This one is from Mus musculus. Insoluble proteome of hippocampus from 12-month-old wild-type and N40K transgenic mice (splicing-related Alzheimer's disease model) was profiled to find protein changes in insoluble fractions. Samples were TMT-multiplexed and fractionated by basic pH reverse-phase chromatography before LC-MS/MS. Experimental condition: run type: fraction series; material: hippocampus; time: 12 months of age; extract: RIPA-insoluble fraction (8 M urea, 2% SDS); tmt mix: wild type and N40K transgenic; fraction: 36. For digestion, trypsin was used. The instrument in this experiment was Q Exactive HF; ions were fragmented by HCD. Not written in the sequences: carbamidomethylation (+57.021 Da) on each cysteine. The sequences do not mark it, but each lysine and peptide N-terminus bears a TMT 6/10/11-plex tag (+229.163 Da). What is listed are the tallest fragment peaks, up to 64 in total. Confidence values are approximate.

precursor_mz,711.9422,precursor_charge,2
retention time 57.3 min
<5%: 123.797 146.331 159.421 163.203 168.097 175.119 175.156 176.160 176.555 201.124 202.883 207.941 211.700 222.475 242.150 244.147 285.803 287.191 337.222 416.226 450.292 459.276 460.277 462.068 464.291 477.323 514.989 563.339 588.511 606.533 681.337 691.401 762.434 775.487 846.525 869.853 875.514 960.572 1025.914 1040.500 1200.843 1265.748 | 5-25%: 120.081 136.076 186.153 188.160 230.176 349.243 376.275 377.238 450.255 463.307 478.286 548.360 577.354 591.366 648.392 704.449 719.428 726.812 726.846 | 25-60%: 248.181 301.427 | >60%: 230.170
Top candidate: FTVAALQSK (prob. 0.99)
Calculated monoisotopic mass: 1421.8648 Da
Precursor error: +3.5 ppm
Intensity explained: 52%
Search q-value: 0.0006
Protein: ORC ubiquitin ligase 1 (Obi1, Q8K2Y0)
Stretches of unproven order: none
Interpreted peaks:
- 376.28: y1
- 463.31: y2
- 591.37: y3
- 704.45: y4
- 775.49: y5
- 846.53: y6
- 377.24: b1
- 478.29: b2
- 577.35: b3
- 648.39: b4
- 719.43: b5
- 960.57: b7
- 464.29: y7-H2O^2
- 460.28: b2-H2O
- 349.24: a1
- 450.29: a2
- 242.15: int VAA
- 120.08: imm(F)
- 230.17: whole tag